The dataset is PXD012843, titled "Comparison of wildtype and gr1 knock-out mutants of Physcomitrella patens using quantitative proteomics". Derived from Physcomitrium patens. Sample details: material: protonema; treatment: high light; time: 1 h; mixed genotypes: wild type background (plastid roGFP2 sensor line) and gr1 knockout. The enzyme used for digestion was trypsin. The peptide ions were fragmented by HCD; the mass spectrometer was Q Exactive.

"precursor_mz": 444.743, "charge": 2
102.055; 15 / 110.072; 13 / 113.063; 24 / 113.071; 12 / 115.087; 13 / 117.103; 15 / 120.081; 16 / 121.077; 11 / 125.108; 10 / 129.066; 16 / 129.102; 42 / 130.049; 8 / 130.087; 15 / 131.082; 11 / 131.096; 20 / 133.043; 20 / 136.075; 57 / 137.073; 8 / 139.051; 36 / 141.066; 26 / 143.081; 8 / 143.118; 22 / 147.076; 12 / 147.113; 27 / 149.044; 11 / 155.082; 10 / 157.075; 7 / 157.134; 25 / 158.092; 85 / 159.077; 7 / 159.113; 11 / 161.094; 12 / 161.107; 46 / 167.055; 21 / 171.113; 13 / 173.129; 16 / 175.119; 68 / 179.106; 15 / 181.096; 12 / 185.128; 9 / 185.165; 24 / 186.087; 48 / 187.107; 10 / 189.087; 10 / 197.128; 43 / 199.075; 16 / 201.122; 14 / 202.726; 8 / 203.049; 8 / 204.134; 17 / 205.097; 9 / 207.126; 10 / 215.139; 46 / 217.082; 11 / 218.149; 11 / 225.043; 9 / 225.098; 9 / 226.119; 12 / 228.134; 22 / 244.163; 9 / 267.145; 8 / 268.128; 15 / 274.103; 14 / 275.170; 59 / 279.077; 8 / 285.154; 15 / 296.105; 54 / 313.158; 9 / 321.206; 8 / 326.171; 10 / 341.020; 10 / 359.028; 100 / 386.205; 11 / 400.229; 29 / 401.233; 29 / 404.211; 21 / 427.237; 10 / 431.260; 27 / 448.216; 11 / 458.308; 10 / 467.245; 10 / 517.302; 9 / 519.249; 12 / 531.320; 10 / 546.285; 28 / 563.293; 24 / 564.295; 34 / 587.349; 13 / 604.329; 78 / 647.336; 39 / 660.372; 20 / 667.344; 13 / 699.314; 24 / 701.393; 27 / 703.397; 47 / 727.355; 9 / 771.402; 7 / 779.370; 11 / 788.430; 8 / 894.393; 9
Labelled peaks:
y(1)	147.11
y(2)	218.15
y(3)	275.17
y(4)	404.21
y(5)	517.30
y(6)	604.33
y(7)	703.40
b(2)	186.09
b(3)	285.15
y(1)-H2O	129.10
y(1)-NH3	130.09
y(2)-NH3	201.12
y(4)-H2O	386.21
b(3)-H2O	267.15
b(3)-NH3	268.13
a(2)	158.09
immonium E	102.06
Interpretation: NAVSLEGAK, probability 0.99
Molecular formula: C37H65N11O14
Explained intensity: 25%
Backbone bonds with an ion: 7 of 8
Stretches of unproven order: N1-A2